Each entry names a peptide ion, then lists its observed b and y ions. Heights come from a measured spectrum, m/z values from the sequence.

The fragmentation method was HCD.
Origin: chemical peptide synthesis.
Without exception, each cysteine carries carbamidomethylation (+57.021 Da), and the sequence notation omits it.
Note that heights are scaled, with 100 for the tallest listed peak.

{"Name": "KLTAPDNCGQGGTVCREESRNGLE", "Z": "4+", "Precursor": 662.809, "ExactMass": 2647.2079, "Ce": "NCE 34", "ions": [[148.060, 10.0, "y1"], [242.186, 4.0, "b2"], [261.145, 1.0, "y2"], [343.234, 6.0, "b3"], [370.701, 4.0, "b7^2"], [414.271, 19.0, "b4"], [450.716, 3.0, "b8^2"], [479.227, 2.0, "b9^2"], [545.268, 2.0, "y9^2"], [625.283, 7.0, "y10^2"], [626.351, 11.0, "b6"], [674.817, 8.0, "y11^2"], [675.342, 11.0, "y6"], [725.341, 5.0, "y12^2"], [745.655, 3.0, "y20^3"], [753.852, 19.0, "y13^2"], [782.363, 100.0, "y14^2"], [804.385, 2.0, "y7"], [846.392, 20.0, "y15^2"], [874.903, 32.0, "y16^2"], [933.427, 2.0, "y8"], [954.918, 5.0, "y17^2"], [957.446, 3.0, "b9"], [1069.453, 2.0, "y19^2"]]}

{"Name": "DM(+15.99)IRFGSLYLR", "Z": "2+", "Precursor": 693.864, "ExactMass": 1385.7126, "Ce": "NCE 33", "ions": [[175.119, 100.0, "y1"], [263.070, 32.5, "b2"], [288.203, 7.5, "y2"], [451.266, 5.0, "y3"], [506.290, 10.0, "y8^2"], [532.255, 5.0, "b4"], [562.832, 25.0, "y9^2"], [564.350, 5.0, "y4"], [636.350, 80.0, "y10^2"], [651.382, 7.5, "y5"], [708.404, 42.5, "y6"], [823.377, 5.0, "b7"], [855.472, 57.5, "y7"], [936.461, 15.0, "b8"], [1099.524, 12.5, "b9"], [1212.608, 7.5, "b10"]]}

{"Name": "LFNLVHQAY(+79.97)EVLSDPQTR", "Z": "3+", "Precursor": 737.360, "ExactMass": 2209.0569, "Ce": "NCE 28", "ions": [[175.119, 1.0, "y1"], [251.143, 7.0, "y4^2"], [261.160, 9.0, "b2"], [276.167, 2.0, "y2"], [375.203, 10.0, "b3"], [408.714, 2.0, "y7^2"], [488.287, 1.0, "b4"], [501.278, 100.0, "y4"], [583.773, 32.0, "b9^2"], [616.305, 24.0, "y5"], [648.295, 59.0, "b10^2"], [697.829, 6.0, "b11^2"], [703.337, 76.0, "y6"], [724.414, 2.0, "b6"], [812.362, 8.0, "y13^2"], [816.421, 51.0, "y7"], [852.473, 3.0, "b7"], [861.896, 6.0, "y14^2"], [915.489, 10.0, "y8"], [918.438, 2.0, "y15^2"], [923.510, 13.0, "b8"], [975.459, 20.0, "y16^2"], [1044.532, 5.0, "y9"], [1048.994, 3.0, "y17^2"], [1166.539, 9.0, "b9"], [1295.582, 45.0, "b10"], [1394.650, 24.0, "b11"]]}